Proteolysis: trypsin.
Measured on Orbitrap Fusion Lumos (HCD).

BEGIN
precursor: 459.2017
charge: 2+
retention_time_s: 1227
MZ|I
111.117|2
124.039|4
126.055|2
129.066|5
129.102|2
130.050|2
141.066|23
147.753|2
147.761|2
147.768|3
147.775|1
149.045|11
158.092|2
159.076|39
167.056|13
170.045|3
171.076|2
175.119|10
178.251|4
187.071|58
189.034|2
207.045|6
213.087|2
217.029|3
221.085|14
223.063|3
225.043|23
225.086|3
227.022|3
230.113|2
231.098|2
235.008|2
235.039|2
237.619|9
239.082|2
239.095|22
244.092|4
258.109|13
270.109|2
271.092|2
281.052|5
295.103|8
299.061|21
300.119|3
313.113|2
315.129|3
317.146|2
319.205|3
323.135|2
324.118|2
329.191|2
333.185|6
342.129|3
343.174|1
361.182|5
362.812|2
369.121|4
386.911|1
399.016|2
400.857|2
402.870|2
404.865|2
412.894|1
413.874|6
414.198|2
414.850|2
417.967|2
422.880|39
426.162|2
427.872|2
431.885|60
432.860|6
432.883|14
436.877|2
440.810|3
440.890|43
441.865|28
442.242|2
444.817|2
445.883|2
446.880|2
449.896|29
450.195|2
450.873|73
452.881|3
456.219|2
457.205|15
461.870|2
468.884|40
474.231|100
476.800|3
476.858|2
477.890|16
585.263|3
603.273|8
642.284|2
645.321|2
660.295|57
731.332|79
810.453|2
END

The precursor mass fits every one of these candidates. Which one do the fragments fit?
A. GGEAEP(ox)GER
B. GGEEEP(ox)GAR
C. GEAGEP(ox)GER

Option C: GEAGEP(ox)GER. b and y ion matches: 7 for A, 2 for B and 10 for C.

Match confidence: probable
Peak assignments: 158.092 y1-NH3+, 159.076 a2+, 175.119 y1+, 187.071 b2+, 230.113 a3+, 237.619 y4++, 258.109 b3+, 300.119 internal GEP(ox), 315.129 b4+, 343.174 y3-H2O+, 361.182 y3+, 426.162 b5-H2O+, 450.195 parent-H2O++, 456.219 y4-H2O+, 457.205 y4-NH3+, 474.231 y4+, 585.263 y5-H2O+, 603.273 y5+, 642.284 y6-H2O+, 660.295 y6+, 731.332 y7+